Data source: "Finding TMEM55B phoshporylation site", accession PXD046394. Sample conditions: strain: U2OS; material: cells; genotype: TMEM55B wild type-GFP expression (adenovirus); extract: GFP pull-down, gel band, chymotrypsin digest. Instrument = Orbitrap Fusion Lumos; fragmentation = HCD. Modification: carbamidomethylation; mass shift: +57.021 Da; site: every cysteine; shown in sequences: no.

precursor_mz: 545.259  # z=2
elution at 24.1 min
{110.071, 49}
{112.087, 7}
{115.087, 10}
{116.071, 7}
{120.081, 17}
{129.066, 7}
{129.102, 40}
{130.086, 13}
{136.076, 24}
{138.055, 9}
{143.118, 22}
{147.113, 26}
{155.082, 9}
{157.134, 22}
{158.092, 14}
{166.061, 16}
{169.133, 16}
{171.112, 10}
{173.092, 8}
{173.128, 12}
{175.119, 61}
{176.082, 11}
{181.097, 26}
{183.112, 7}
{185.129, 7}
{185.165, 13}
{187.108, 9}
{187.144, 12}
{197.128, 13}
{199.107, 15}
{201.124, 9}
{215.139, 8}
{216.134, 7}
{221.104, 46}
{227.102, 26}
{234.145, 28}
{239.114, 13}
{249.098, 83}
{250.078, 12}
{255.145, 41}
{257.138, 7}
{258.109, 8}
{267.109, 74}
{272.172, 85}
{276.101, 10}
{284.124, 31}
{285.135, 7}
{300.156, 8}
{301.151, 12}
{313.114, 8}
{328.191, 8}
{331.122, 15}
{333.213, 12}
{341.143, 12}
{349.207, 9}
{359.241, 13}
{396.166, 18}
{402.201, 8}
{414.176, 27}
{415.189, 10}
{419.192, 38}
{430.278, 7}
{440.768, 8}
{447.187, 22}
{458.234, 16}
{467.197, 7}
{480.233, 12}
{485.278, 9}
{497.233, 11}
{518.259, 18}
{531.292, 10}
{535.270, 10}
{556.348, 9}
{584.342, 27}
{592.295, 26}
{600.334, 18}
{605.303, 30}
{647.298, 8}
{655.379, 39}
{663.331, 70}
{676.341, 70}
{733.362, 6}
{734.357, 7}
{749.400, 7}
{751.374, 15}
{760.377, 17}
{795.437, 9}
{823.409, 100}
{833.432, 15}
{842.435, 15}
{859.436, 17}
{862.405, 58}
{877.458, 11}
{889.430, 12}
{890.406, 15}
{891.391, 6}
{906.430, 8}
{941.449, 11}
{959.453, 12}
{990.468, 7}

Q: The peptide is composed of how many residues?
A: It contains 9 residues.

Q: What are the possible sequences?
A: EHFAFGEPR (prob. 0.99)

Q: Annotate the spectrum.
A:
823.41 → y7
272.17 → y2
249.10 → b2-H2O
267.11 → b2
676.34 → y6
175.12 → y1
110.07 → immonium H
255.15 → y2-NH3
284.12 → int(GEP)
605.30 → y5
414.18 → b3
396.17 → b3-H2O
120.08 → immonium F
458.23 → y4
158.09 → y1-NH3
239.11 → a2
112.09 → immonium R-NH3
Another precursor seems to contribute: KADIGVAM[Oxidation]GIAGSDVSK (3+, m/z 545.62): y1 147.11, y2 234.15, y3 333.21, y5 535.27, b6 584.34, y6 592.30, b7 655.38, y7 663.33, y9 833.43, b9 859.44